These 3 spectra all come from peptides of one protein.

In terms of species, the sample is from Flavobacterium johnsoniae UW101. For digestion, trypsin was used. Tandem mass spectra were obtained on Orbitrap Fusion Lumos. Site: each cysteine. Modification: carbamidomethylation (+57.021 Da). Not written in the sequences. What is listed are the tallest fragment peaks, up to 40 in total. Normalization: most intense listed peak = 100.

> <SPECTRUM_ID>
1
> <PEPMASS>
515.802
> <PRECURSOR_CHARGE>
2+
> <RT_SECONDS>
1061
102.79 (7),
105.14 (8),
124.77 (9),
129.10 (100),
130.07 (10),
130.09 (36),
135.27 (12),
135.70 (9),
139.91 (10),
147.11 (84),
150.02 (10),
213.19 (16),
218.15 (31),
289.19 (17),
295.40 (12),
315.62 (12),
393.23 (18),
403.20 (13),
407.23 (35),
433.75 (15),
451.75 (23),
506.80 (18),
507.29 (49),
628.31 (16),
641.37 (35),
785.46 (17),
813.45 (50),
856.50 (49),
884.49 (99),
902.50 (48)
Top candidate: KNRLETAAK - high, 99%
Interpreted peaks:
- 147.11: y1
- 218.15: y2
- 289.19: y3
- 902.50: y8
- 451.75: y8^2+
- 641.37: b5
- 813.45: b7
- 407.23: b7^2+
- 884.49: b8
- 129.10: y1-18
- 130.09: y1-17
- 433.75: b8-18^2+
- 785.46: a7
- 856.50: a8
- 506.80: prec-18^2+
- 507.29: prec-17^2+

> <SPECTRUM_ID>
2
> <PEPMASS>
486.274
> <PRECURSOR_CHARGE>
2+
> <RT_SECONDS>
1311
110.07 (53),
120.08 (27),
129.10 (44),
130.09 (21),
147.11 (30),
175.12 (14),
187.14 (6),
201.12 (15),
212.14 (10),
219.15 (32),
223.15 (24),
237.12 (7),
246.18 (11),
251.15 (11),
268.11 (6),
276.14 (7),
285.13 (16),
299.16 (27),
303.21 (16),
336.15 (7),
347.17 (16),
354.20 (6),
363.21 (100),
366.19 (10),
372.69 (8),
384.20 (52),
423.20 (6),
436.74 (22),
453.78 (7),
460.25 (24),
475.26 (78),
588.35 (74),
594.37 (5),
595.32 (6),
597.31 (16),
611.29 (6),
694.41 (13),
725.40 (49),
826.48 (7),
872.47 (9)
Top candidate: VFHIGDRK - high, 99%
Interpreted peaks:
- 147.11: y1
- 303.21: y2
- 475.26: y4
- 588.35: y5
- 725.40: y6
- 363.21: y6^2+
- 872.47: y7
- 436.74: y7^2+
- 384.20: b3
- 129.10: y1-18
- 130.09: y1-17
- 354.20: y6-18^2+
- 366.19: b3-18
- 219.15: a2
- 223.15: int(HI-28)
- 251.15: int(HI)
- 285.13: int(FH)
- 423.20: int(HIGD)
- 110.07: immonium H
- 120.08: immonium F

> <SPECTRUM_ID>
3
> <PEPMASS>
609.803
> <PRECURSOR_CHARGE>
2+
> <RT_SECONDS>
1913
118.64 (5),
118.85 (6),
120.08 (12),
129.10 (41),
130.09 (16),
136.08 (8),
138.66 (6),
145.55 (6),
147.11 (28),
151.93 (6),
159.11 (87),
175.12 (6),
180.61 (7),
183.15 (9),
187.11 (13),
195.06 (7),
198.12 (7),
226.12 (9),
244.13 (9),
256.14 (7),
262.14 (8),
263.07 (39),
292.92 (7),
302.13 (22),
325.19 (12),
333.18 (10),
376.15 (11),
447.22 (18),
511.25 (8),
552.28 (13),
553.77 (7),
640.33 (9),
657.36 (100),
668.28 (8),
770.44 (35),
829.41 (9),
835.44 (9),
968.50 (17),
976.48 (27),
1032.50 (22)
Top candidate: SVDM[Oxidation]LPLNADK - high, 99%
Interpreted peaks:
- 147.11: y1
- 262.14: y2
- 333.18: y3
- 447.22: y4
- 657.36: y6
- 770.44: y7
- 1032.50: y9
- 187.11: b2
- 302.13: b3
- 129.10: y1-18
- 130.09: y1-17
- 244.13: y2-18
- 640.33: y6-17
- 968.50: y9-64
- 159.11: a2
- 263.07: int(DM[Oxidation])
- 325.19: int(PLN)
- 376.15: int(DM[Oxidation]L)
- 511.25: int(PLNAD)

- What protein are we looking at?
  Hemolysin (Fjoh_0419, A5FMX1).

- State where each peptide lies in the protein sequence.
  KNRLETAAK (11-19), VFHIGDRK (186-193), SVDMLPLNADK (203-213).

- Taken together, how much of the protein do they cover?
  28 of the 407 residues, or 7%.